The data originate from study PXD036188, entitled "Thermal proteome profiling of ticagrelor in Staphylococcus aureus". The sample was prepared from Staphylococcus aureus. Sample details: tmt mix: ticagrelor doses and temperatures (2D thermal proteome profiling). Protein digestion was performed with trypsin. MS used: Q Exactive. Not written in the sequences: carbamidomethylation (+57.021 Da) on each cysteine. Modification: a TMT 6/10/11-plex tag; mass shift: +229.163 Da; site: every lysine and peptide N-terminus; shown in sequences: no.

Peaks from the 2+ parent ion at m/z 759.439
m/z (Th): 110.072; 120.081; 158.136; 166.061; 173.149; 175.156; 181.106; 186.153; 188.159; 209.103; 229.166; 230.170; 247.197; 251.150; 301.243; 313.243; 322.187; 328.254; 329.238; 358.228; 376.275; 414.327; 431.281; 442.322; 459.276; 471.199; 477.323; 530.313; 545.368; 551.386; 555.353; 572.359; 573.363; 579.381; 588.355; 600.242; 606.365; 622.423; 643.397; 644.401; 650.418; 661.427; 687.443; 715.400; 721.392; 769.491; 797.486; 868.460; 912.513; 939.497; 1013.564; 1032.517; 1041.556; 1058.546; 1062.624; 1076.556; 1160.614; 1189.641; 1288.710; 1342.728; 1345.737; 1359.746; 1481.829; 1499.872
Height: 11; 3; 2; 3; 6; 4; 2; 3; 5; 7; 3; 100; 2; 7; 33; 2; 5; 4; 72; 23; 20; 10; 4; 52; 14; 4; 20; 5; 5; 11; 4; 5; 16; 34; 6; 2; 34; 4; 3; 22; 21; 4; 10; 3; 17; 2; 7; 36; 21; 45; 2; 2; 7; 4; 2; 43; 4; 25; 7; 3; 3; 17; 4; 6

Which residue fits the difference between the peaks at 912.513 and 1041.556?
The gap comes to 129.043. The residue that fits is glutamate (E), residue mass 129.043.

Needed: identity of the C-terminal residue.
That is lysine (K).

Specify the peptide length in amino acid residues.
9 residues long.

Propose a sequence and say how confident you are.
VIHAFDETK (99%)

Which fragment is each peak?
y1 376.275
y2 477.323
y3 606.365
y4 721.392
y5 868.460
y6 939.497
y7 1076.556
y8 1189.641
b1 329.238
b2 442.322
b3 579.381
b4 650.418
b5 797.486
b6 912.513
b7 1041.556
y3-H2O 588.355
y7-H2O 1058.546
a1 301.243
a2 414.327
a3 551.386
a4 622.423
a5 769.491
a7 1013.564
int HA-CO 181.106
int HA 209.103
int IH 251.150
int IHA 322.187
int HAFD 471.199
imm. H 110.072
imm. F 120.081
whole tag 230.170

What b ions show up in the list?
b1, b2, b3, b4, b5, b6 and b7.

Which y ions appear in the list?
y1, y2, y3, y4, y5, y6, y7 and y8.

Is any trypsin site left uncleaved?
No missed sites.

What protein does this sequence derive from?
HTH-type transcriptional regulator MgrA (mgrA, P0C1S0), residues 137 to 145.